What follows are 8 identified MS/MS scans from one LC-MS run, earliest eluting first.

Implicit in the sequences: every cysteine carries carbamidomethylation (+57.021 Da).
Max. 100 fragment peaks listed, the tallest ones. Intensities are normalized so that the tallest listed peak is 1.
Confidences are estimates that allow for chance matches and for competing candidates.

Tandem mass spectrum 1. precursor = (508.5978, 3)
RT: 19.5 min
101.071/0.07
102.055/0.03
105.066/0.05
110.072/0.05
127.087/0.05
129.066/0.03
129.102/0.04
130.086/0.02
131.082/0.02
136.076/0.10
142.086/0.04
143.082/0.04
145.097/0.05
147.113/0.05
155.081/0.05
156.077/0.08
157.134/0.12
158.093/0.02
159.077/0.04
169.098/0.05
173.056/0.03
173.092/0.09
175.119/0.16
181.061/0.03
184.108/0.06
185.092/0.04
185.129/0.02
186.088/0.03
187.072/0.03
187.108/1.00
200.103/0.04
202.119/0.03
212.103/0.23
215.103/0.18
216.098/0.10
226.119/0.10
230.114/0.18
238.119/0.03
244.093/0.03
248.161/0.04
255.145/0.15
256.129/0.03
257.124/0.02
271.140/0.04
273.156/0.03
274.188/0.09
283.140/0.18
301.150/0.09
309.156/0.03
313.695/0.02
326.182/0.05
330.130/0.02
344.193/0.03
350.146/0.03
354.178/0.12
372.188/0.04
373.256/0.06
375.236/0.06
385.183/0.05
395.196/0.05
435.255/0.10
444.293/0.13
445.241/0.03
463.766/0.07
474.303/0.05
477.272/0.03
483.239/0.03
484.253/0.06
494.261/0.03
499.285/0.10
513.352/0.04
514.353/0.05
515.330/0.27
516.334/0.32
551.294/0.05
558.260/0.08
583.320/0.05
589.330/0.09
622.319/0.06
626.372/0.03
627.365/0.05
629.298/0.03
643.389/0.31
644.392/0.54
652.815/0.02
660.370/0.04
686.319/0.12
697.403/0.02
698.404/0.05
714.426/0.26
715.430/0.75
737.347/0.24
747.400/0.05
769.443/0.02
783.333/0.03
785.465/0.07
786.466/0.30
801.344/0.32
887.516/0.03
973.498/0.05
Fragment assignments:
175.119	y1 +R
274.188	y2 +V
375.236	y3 +T
474.303	y4 +V
589.330	y5 +D
660.370	y6 +A
747.400	y7 +S
973.498	y9 +PE
185.129	b2 +AI
551.294	b5 +QHT
158.093	y1-NH3
157.134	a2
101.071	imm(Q)
102.055	imm(E)
110.072	imm(H)
Proposed peptide: AIQHTPESADVTVR, good, 90%
Formula: C64H106N20O23
Precursor error: -1.6 ppm
Explained intensity: 10%
Observed mass: 1522.772 Da
Specificity: one end was not made by the enzyme
Stretches of unproven order: A1-I2, Q3-T5, P6-E7

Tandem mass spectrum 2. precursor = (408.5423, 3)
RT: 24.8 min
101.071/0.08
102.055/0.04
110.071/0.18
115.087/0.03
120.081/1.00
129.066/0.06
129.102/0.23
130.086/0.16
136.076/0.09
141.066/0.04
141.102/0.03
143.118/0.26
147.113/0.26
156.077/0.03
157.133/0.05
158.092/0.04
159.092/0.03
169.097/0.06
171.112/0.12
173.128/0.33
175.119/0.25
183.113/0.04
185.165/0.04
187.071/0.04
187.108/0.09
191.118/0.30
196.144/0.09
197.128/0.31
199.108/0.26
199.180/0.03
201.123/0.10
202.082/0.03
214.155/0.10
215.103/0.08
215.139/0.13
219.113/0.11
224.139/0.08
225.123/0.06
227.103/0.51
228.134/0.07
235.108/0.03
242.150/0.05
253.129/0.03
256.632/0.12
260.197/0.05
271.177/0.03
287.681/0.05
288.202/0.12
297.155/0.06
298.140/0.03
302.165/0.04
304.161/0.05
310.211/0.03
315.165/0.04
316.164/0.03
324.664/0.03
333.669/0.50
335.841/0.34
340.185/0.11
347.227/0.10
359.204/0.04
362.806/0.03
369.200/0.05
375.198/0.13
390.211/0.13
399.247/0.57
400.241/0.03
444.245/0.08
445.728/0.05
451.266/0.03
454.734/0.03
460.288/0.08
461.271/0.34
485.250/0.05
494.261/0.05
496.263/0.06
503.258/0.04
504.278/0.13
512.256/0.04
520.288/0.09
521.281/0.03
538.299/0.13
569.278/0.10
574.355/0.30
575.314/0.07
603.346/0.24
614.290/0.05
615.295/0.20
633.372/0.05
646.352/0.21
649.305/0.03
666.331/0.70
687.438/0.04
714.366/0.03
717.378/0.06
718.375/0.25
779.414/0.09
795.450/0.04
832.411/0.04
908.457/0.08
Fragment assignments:
175.119	y1 +R
304.161	y2 +E
375.198	y3 +A
512.256	y4 +H
256.632	y4++
569.278	y5 +G
666.331	y6 +P
333.669	y6++
779.414	y7 +L
390.211	y7++
908.457	y8 +E
454.734	y8++
503.258	y9++ +P
335.841	y9+++
219.113	b2 +FA
316.164	b3 +P
158.092	y1-NH3
649.305	y6-NH3
324.664	y6-H2O++
445.728	y8-H2O++
191.118	a2
298.140	internal-APE
340.185	internal-PEL
494.261	internal-PELPG
102.055	imm(E)
110.071	imm(H)
120.081	imm(F)
Proposed peptide: FAPELPGHAER, firm, 99%
Formula: C55H82N16O16
Precursor error: -3.6 ppm
Explained intensity: 37%
Observed mass: 1222.605 Da
Specificity: one end was not made by the enzyme
Stretches of unproven order: F1-A2

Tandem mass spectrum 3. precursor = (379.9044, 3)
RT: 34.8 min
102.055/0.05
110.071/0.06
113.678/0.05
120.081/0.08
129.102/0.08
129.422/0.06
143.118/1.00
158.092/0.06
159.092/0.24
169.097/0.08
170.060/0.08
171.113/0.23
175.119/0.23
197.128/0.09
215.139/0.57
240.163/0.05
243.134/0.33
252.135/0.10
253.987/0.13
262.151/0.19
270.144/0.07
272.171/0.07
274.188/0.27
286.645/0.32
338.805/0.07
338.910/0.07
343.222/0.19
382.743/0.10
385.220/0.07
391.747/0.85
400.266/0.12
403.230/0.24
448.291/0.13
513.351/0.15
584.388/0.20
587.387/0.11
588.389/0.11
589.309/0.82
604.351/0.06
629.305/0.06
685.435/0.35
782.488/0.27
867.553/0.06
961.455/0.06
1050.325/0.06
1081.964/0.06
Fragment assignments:
175.119	y1 +R
272.171	y2 +P
400.266	y3 +K
513.351	y4 +I
584.388	y5 +A
685.435	y6 +T
343.222	y6++
782.488	y7 +P
391.747	y7++
448.291	y8++ +I
243.134	b2 +LE
158.092	y1-NH3
382.743	y7-H2O++
215.139	a2
252.135	internal-PTA-H2O
270.144	internal-PTA
102.055	imm(E)
Proposed peptide: LEIPTAIKPR, firm, 99%
Formula: C52H92N14O14
Precursor error: -0.3 ppm
Explained intensity: 44%
Observed mass: 1136.691 Da
Specificity: one end was not made by the enzyme
Stretches of unproven order: L1-E2

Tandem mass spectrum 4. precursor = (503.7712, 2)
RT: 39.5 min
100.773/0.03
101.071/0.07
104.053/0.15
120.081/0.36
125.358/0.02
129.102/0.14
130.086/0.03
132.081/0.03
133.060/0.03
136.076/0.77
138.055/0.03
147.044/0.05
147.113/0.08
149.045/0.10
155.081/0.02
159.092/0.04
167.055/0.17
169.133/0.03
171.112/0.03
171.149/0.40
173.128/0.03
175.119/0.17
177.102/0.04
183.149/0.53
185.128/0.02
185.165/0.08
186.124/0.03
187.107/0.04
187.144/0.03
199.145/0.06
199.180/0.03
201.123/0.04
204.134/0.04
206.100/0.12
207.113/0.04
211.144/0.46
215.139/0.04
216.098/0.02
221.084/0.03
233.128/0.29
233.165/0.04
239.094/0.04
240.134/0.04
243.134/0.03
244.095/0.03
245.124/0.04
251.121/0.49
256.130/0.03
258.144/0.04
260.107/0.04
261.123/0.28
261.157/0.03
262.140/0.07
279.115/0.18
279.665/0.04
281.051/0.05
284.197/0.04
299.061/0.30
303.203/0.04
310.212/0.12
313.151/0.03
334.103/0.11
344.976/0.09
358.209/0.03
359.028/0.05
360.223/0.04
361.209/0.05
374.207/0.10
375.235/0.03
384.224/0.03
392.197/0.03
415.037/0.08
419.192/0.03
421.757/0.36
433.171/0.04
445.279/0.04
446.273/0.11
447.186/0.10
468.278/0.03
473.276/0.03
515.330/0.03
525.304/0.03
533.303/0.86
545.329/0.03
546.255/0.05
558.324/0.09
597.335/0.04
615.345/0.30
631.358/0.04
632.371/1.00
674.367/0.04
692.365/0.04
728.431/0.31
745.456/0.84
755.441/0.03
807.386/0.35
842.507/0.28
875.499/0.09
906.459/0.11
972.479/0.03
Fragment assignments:
147.113	y1 +K
204.134	y2 +G
303.203	y3 +V
360.223	y4 +G
558.324	y6 +PT
279.665	y6++
615.345	y7 +G
728.431	y8 +L
875.499	y9 +F
279.115	b2 +MF
392.197	b3 +L
129.102	y1-H2O
130.086	y1-NH3
186.124	y2-H2O
187.107	y2-NH3
597.335	y7-H2O
251.121	a2
104.053	imm(M)
120.081	imm(F)
Proposed peptide: MFLGPTGVGK, good, 95%
Formula: C46H75N11O12S
Precursor error: -3.9 ppm
Explained intensity: 20%
Observed mass: 1005.528 Da
Specificity: one end was not made by the enzyme
Stretches of unproven order: P5-T6

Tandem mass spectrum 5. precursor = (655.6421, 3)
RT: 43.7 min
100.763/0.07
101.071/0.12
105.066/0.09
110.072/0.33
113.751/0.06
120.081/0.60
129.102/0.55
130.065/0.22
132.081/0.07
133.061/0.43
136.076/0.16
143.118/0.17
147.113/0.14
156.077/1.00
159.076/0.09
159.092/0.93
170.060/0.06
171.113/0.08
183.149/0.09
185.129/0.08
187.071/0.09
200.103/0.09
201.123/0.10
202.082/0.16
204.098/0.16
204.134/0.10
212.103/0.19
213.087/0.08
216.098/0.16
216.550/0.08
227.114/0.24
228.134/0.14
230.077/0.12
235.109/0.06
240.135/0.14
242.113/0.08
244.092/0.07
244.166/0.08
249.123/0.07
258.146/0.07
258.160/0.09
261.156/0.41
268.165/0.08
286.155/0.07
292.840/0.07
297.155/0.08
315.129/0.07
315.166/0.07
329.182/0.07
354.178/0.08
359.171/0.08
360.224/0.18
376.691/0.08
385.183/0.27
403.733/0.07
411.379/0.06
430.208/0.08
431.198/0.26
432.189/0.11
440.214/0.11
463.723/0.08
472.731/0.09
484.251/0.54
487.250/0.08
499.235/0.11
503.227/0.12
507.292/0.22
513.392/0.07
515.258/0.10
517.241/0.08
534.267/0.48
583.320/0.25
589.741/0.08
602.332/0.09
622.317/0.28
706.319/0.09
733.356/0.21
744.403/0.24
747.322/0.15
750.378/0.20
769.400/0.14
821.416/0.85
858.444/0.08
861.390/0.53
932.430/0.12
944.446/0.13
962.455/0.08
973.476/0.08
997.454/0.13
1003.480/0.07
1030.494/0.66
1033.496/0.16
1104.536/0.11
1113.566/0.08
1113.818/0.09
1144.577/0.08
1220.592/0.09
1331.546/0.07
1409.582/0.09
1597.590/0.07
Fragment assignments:
156.077	y1 +H
432.189	y3 +FE
503.227	y4 +A
861.390	y7 +PNF
431.198	y7++
932.430	y8 +A
962.455	b10
1033.496	b11 +A
1104.536	b12 +A
105.066	b2-NH3++
944.446	b10-H2O
472.731	b10-H2O++
216.098	internal-TGG
240.135	internal-AAP
354.178	internal-AAPN
359.171	internal-PNF
430.208	internal-APNF
706.319	internal-PNFAFE
110.072	imm(H)
120.081	imm(F)
Proposed peptide: KPGETGGTFSAAPNFAFEH, good, 90%
Formula: C89H125N23O28
Precursor error: -1.0 ppm
Explained intensity: 25%
Observed mass: 1963.904 Da
Specificity: one end was not made by the enzyme
Stretches of unproven order: K1-S10, P13-F15, F17-E18

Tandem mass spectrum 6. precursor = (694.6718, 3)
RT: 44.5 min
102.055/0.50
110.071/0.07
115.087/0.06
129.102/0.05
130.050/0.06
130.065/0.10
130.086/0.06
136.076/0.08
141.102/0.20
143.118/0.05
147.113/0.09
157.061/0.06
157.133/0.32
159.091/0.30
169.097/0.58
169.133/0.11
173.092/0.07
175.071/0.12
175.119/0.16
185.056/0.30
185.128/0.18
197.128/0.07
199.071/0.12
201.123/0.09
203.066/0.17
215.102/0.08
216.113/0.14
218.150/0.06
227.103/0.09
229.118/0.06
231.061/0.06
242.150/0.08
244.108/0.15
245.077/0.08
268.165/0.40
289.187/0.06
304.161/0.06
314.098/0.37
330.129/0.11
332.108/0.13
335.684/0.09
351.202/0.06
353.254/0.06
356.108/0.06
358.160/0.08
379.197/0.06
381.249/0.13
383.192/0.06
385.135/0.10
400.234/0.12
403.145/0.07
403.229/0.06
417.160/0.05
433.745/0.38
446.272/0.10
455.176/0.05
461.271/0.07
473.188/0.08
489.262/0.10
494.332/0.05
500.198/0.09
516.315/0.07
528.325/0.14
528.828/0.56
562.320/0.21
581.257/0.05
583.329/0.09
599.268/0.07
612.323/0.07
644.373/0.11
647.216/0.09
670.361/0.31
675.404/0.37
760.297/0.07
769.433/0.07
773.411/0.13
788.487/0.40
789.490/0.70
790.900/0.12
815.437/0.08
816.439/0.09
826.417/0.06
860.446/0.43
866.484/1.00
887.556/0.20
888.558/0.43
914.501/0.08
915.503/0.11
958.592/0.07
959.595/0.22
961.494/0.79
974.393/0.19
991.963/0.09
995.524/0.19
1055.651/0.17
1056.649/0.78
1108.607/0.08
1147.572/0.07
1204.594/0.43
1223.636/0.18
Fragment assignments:
175.119	y1 +R
446.272	y4 +SAL
583.329	y5 +H
670.361	y6 +S
335.684	y6++
769.433	y7 +V
866.484	y8 +P
433.745	y8++
995.524	y9 +E
1108.607	y10 +L
1223.636	y11 +D
612.323	y11++
790.900	y14++ +DEI
826.417	y15++ +A
991.963	y18++ +N[Deamidated]DT
215.102	b2 +VN[Deamidated]
330.129	b3 +D
974.393	b9
489.262	y9-H2O++
314.098	internal-N[Deamidated]DT-H2O
332.108	internal-N[Deamidated]DT
358.160	internal-DEI
403.145	internal-N[Deamidated]DTA
417.160	internal-TADE
473.188	internal-DEID
102.055	imm(E)
110.071	imm(H)
Proposed peptide: VN[Deamidated]DTADEIDLEPVSHSALR, firm, 99%
Formula: C87H140N24O35
Precursor error: +1.1 ppm
Explained intensity: 28%
Observed mass: 2080.994 Da
Stretches of unproven order: D6-I8, S16-L18

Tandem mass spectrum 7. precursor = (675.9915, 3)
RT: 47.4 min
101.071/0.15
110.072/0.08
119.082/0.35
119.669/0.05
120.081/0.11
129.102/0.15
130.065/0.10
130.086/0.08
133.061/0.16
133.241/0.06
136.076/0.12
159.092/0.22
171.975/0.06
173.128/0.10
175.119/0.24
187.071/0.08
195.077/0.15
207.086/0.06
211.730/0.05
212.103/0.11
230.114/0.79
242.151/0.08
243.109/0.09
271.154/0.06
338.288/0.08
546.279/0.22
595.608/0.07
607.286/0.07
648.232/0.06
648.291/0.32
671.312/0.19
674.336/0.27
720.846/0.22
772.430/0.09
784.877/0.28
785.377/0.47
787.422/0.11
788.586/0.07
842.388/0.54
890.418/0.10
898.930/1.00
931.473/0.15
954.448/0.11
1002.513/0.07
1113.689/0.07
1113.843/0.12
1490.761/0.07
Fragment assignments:
175.119	y1 +R
546.279	y4 +GQW
674.336	y5 +Q
787.422	y6 +L
931.473	y8 +GS
1002.513	y9 +A
671.312	y12++ +E[Cation:Na]ST
720.846	y13++ +V
784.877	y14++ +Q
842.388	y15++ +D
898.930	y16++ +I
230.114	b2 +TQ
890.418	y16-NH3++
954.448	y17-NH3++
212.103	b2-H2O
242.151	internal-QI
101.071	imm(Q)
159.092	imm(W)
785.377	y14++ 13C
Proposed peptide: TQIDQVESTAGSLQGQWR plus a sodium ion in place of a proton (+21.982 Da), site not determined, good, 90%
Observed mass: 2024.953 Da

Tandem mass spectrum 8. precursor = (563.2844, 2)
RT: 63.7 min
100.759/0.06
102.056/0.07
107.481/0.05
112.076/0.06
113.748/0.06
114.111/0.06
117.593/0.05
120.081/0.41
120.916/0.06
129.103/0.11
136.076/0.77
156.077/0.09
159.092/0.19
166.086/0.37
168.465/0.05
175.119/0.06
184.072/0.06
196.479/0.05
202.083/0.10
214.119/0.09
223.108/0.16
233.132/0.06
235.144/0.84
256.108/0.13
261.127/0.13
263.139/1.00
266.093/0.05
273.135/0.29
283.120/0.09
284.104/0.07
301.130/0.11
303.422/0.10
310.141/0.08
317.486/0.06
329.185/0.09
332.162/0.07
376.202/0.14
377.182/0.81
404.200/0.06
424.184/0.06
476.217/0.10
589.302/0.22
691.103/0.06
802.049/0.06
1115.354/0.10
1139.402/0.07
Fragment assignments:
166.086	y1 +F
223.108	y2 +G
310.141	y3 +S
424.184	y4 +N
261.127	b2 +M[Oxidation]L
476.217	b4 +TN
589.302	b5 +L
233.132	a2
329.185	internal-LTN
120.081	imm(F)
Proposed peptide: M[Oxidation]LTNLINSGF, firm, 99%
Formula: C49H80N12O16S
Precursor error: +0.6 ppm
Explained intensity: 21%
Observed mass: 1124.554 Da
Specificity: one end was not made by the enzyme
Stretches of unproven order: M1-L2, T3-N4

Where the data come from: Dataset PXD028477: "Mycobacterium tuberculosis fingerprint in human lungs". Species in the dataset: Homo sapiens and Mycobacterium tuberculosis H37Rv. Protease for the digest: trypsin. Instrument = Q Exactive HF-X.